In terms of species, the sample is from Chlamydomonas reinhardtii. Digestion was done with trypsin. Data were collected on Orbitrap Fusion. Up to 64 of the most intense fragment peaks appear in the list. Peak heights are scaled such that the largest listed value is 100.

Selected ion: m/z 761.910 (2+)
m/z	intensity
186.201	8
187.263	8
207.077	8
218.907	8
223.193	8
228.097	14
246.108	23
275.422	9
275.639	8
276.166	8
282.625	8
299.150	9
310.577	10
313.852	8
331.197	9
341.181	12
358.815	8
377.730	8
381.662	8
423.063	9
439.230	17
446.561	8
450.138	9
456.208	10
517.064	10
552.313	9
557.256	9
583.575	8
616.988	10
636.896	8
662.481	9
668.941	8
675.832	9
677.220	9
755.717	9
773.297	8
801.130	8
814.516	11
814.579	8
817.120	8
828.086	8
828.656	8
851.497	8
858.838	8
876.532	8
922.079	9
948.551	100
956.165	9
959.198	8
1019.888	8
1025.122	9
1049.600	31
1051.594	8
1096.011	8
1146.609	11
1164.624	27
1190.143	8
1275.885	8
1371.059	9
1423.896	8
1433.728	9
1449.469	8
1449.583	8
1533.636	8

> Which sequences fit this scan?
TGSIDTPSVLLYTR - 99%

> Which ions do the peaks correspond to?
948.551 y8
1049.600 y9
1164.624 y10
246.108 b3
439.230 y3
228.097 b3-H2O
341.181 b4-H2O
1146.609 y10-H2O
456.208 b5-H2O
557.256 b6-H2O
552.313 y4
851.497 y7
276.166 y2

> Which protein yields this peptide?
Queuine tRNA-ribosyltransferase accessory subunit 2 (CHLRE_10g451000v5, A0A2K3DB64), residues 26 to 39.

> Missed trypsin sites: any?
None were missed.

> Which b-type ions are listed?
b3.